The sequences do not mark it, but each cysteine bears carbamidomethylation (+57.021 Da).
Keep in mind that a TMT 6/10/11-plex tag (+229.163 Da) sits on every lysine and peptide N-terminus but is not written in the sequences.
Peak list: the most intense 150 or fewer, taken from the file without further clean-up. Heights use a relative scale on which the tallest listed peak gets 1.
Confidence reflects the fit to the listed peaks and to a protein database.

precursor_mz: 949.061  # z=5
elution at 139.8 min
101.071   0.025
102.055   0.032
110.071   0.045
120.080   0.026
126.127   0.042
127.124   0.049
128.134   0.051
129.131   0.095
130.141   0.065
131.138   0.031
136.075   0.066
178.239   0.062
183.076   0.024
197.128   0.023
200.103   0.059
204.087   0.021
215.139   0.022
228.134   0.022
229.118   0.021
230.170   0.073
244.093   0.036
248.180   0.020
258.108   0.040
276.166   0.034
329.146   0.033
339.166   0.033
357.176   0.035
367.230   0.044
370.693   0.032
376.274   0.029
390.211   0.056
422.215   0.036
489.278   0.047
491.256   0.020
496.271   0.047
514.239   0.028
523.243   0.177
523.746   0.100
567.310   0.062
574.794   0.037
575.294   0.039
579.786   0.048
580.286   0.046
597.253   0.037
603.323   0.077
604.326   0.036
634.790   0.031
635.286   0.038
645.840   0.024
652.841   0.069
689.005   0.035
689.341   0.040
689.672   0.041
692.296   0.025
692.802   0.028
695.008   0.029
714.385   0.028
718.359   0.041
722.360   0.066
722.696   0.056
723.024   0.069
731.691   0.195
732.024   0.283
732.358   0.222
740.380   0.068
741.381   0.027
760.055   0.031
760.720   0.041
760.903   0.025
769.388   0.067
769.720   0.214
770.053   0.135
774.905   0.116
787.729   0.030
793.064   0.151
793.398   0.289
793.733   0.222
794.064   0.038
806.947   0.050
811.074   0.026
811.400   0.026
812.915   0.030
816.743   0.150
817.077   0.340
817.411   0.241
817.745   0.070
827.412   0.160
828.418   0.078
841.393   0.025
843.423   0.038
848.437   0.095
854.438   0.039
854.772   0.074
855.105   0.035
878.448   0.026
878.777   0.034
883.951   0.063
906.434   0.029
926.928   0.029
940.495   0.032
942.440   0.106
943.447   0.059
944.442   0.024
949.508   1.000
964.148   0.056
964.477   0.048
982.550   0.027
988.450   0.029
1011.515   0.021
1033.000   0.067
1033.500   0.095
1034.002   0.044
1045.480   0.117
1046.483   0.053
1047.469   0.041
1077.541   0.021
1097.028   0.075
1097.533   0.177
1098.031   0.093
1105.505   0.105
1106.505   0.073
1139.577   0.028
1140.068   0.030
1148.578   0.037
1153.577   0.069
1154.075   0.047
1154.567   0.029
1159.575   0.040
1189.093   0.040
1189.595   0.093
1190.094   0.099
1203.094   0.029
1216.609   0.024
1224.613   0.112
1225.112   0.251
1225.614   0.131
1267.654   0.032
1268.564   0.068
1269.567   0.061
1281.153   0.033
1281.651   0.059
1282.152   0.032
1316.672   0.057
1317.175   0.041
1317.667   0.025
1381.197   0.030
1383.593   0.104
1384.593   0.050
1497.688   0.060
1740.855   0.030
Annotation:
- 276.166: y2 +TR
- 390.211: y3 +N
- 489.278: y4 +V
- 603.323: y5 +N
- 740.380: y6 +H
- 370.693: y6(2+)
- 827.412: y7 +S
- 942.440: y8 +D
- 1105.505: y9 +Y
- 1268.564: y10 +Y
- 634.790: y10(2+)
- 1383.593: y11 +D
- 692.296: y11(2+)
- 926.928: y15(2+)
- 367.230: b1 +H
- 496.271: b2 +E
- 567.310: b3 +A
- 714.385: b4 +F
- 843.423: b5 +E
- 422.215: b5(2+)
- 1045.480: b7 +SD
- 523.243: b7(2+)
- 579.786: b8(2+) +L
- 1033.000: b16(2+)
- 689.005: b16(3+)
- 1097.028: b17(2+) +Q
- 731.691: b17(3+)
- 1153.577: b18(2+) +I
- 769.388: b18(3+)
- 1189.093: b19(2+) +A
- 793.064: b19(3+)
- 1224.613: b20(2+) +A
- 816.743: b20(3+)
- 1281.153: b21(2+) +I
- 854.438: b21(3+)
- 1316.672: b22(2+) +A
- 514.239: b7-18(2+)
- 200.103: int(AQ)
- 228.134: int(LN)
- 229.118: int(DL)
- 244.093: int(QD)
- 258.108: int(EQ)
- 329.146: int(AQE)
- 339.166: int(VEQ-18)
- 357.176: int(VEQ)
- 101.071: immonium Q
- 102.055: immonium E
- 110.071: immonium H
- 120.080: immonium F
- 136.075: immonium Y
- 230.170: intact tag
- 126.127: reporter ion
- 127.124: reporter ion
- 128.134: reporter ion
- 129.131: reporter ion
- 130.141: reporter ion
- 131.138: reporter ion
- 523.746: b7(2+) isotope
- 580.286: b8(2+) isotope
- 604.326: y5 isotope
- 635.286: y10(2+) isotope
- 689.341: b16(3+) isotope
- 689.672: b16(3+) 2nd isotope
- 692.802: y11(2+) isotope
- 732.024: b17(3+) isotope
- 732.358: b17(3+) 2nd isotope
- 741.381: y6 isotope
- 793.398: b19(3+) isotope
- 793.733: b19(3+) 2nd isotope
- 794.064: b19(3+) 3rd isotope
- 817.077: b20(3+) isotope
- 817.411: b20(3+) 2nd isotope
- 817.745: b20(3+) 3rd isotope
- 828.418: y7 isotope
- 854.772: b21(3+) isotope
- 855.105: b21(3+) 2nd isotope
- 943.447: y8 isotope
- 1033.500: b16(2+) isotope
- 1034.002: b16(2+) 2nd isotope
- 1046.483: b7 isotope
- 1097.533: b17(2+) isotope
- 1098.031: b17(2+) 2nd isotope
- 1106.505: y9 isotope
- 1154.075: b18(2+) isotope
- 1154.567: b18(2+) 2nd isotope
- 1189.595: b19(2+) isotope
- 1190.094: b19(2+) 2nd isotope
- 1225.112: b20(2+) isotope
- 1225.614: b20(2+) 2nd isotope
- 1269.567: y10 isotope
- 1281.651: b21(2+) isotope
- 1282.152: b21(2+) 2nd isotope
- 1317.175: b22(2+) isotope
- 1317.667: b22(2+) 2nd isotope
- 1384.593: y11 isotope
Shortlist:
1. HEAFESDLAAHQDRVEQIAAIAQELNELDYYDSHNVNTR, 0.99
Formula: C201[13C]4H311N58[15N]O71; Calculated monoisotopic mass: 4740.2643 Da; Explained intensity: 69%; Bond coverage: 25 of 38; Organism: Felis catus; Observed mass: 4740.269 Da

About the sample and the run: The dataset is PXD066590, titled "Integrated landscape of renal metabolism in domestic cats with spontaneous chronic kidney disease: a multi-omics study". Taxonomy: Felis catus. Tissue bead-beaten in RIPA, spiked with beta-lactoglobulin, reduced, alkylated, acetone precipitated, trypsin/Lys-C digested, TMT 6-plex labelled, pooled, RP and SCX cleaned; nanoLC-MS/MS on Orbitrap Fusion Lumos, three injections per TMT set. Sample details: material: kidney cortex. The peptides result from digestion with trypsin. The instrument was Orbitrap Fusion Lumos.